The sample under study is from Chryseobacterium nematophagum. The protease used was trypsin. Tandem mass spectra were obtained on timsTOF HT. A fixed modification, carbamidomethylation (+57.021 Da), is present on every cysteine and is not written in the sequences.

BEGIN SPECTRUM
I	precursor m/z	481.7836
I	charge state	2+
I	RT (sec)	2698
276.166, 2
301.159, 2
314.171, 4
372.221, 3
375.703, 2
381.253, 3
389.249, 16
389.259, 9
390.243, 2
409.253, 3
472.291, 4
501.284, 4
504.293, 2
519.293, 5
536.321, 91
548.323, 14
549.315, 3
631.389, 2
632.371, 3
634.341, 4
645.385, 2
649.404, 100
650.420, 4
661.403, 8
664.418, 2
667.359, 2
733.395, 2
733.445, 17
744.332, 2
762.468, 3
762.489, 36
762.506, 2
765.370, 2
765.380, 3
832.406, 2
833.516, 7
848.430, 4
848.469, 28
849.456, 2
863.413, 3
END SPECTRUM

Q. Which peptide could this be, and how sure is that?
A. EAILFLTR (good)

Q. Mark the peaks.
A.
276.166	y2
314.171	b3
372.221	y3-17
389.249	y3
519.293	y4-17
536.321	y4
631.389	y5-18
632.371	y5-17
649.404	y5
762.489	y6
833.516	y7